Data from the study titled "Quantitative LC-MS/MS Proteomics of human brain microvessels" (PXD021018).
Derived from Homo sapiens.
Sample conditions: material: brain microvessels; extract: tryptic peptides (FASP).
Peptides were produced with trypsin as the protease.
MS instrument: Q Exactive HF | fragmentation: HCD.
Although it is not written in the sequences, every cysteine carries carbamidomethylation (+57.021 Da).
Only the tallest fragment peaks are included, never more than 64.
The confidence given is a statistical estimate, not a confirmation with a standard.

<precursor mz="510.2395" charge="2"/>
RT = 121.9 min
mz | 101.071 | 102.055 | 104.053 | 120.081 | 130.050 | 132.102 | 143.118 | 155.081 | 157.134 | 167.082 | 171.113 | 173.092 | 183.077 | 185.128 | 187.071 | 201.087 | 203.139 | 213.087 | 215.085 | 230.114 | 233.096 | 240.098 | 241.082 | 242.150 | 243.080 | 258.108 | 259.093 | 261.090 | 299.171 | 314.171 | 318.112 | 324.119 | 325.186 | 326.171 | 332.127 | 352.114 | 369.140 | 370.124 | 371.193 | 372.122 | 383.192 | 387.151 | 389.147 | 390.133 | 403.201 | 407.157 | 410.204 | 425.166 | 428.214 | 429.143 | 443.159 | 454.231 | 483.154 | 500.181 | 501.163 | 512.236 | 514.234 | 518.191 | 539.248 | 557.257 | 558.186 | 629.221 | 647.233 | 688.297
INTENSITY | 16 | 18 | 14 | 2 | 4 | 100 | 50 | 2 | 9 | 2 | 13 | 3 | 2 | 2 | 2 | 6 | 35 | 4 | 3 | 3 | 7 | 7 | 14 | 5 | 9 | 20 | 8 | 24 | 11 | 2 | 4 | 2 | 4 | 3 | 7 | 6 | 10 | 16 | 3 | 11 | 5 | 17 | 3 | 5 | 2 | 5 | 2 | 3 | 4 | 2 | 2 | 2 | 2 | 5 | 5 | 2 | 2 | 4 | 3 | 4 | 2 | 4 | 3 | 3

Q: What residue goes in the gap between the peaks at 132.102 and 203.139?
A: The two peaks differ by 71.037; this matches alanine (A), residue mass 71.037.

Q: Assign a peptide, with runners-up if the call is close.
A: {"GIQEEMEAL": 0.99}

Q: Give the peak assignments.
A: 101.071 imm. Q, 102.055 imm. E, 104.053 imm. M, 132.102 y1, 143.118 a2, 171.113 b2, 173.092 internal EA-CO, 183.077 internal EA-H2O, 185.128 y2-H2O, 201.087 internal EA, 203.139 y2, 230.114 internal QE-CO, 233.096 internal EM-CO, 240.098 internal QE-H2O, 241.082 internal EE-H2O, 242.150 internal IQ, 243.080 internal EM-H2O, 258.108 internal QE, 259.093 internal EE, 261.090 internal EM, 299.171 b3, 314.171 y3-H2O, 332.127 internal MEA, 369.140 internal QEE-H2O, 371.193 internal IQE, 372.122 internal EEM-H2O, 387.151 internal QEE, 390.133 internal EEM, 410.204 b4-H2O, 428.214 b4, 518.191 internal QEEM, 539.248 b5-H2O, 557.257 b5, 688.297 b6

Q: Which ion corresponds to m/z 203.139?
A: The signal at m/z 203.139 is annotated y2: the last 2 residues (AL), charge 1+.

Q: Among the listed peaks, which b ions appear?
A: b2, b3, b4, b5 and b6.

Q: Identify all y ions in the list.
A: y1 and y2.